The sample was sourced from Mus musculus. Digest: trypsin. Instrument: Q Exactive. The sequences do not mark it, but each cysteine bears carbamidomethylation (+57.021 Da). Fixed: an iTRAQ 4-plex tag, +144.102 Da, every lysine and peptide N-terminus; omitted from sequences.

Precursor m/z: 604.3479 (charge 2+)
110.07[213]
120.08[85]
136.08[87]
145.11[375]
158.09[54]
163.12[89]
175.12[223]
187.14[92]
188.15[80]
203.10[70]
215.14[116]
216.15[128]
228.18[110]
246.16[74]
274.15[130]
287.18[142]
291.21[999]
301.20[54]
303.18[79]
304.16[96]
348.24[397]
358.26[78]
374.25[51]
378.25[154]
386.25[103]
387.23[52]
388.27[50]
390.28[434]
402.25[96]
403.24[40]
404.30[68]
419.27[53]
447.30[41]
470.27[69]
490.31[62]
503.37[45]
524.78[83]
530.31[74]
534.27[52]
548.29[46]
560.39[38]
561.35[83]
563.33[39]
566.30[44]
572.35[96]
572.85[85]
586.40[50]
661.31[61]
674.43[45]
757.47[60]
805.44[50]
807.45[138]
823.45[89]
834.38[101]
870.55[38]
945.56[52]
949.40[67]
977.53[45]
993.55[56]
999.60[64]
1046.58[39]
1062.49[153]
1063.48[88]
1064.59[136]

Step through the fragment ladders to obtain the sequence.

A neutral mass of 1206.681 Da follows from the precursor at m/z 604.3479 with charge 2+.

In the y series, reading runs from the C-terminus and begins at water plus a proton (19.018):
y1 291.21: +272.19 = K(+144.10)
y2 419.27: +128.06 = Q
y3 490.31: +71.04 = A
y4 561.35: +71.04 = A
y5 674.43: +113.08 = L/I
From the last y ion to the whole peptide (MH+): 533.26 = a gap that this step does not resolve

b ladder as read from the N-terminus, with a proton (1.007) as the base:
b1 274.15: +273.14 = E with the terminal +144.10
b2 387.23: +113.08 = L/I
b3 534.27: +147.04 = M(+15.99)

Matched peptide: EIM(+15.99)IAAQK. Calculated mass: 1206.689 Da. The mass differences alone cannot distinguish L from I.

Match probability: 99%
Peaks accounted for: 291.21: y1 | 145.11: cleaved tag | 274.15: b1 | 572.35: precursor-CH4SO^2 | 402.25: y2-NH3 | 561.35: y4 | 246.16: a1 | 470.27: b3-CH4SO | 490.31: y3 | 757.47: y6-CH4SO | 419.27: y2 | 534.27: b3 | 387.23: b2 | 674.43: y5 | 870.55: y7-CH4SO